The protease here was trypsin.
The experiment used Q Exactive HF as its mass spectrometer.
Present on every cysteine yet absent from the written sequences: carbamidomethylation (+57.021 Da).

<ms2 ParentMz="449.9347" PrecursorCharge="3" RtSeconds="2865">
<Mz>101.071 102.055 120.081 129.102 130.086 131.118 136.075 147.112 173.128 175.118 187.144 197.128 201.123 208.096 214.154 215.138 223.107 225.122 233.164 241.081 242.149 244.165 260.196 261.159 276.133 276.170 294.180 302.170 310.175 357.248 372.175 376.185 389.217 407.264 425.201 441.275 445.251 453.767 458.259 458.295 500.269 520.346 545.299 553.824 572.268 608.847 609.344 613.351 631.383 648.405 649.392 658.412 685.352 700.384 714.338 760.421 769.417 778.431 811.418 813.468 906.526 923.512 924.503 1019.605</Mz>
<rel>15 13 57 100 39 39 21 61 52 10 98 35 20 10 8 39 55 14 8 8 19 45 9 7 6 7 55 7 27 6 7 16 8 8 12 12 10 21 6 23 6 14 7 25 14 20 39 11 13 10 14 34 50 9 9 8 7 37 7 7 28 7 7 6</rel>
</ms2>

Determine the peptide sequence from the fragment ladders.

Precursor m/z 449.9347 at 3+ works out to 1346.782 Da neutral mass.

y-ion series, C-terminus onward, starting at 19.018 (water plus a proton):
y1 147.112: +128.094 = K
y2 294.180: +147.068 = F
y3 407.264: +113.084 = L/I
y4 520.346: +113.082 = L/I
y5 649.392: +129.046 = E
y6 778.431: +129.039 = E
y7 906.526: +128.095 = K
y8 1019.605: +113.079 = L/I
Delta mass, final y ion to intact peptide (MH+): 328.18 = residues not identified by this step

Sequence with mass gaps: (328.18 Da)LKEELLFK. L stands for leucine or isoleucine, which have the same mass.

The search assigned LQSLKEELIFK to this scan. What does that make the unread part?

LQS weighs 328.175, for the gap of 328.18.
Peptide mass: 1346.781 Da (calculated).

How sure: 99%
What each peak is: 101.071 is imm Q | 102.055 is imm E | 120.081 is imm F | 129.102 is y1-H2O | 130.086 is y1-NH3 | 147.112 is y1 | 214.154 is a2 | 225.122 is b2-NH3 | 242.149 is b2 | 276.170 is y2-H2O | 294.180 is y2 | 372.175 is internal-EEL | 407.264 is y3 | 445.251 is y7-NH3++ | 453.767 is y7++ | 458.259 is internal-SLKE | 500.269 is internal-LKEE | 520.346 is y4 | 553.824 is y9++ | 608.847 is y10-H2O++ | 609.344 is y10-NH3++ | 631.383 is y5-H2O | 649.392 is y5 | 760.421 is y6-H2O | 778.431 is y6 | 811.418 is b7-NH3 | 906.526 is y7 | 923.512 is b8-H2O | 924.503 is b8-NH3 | 1019.605 is y8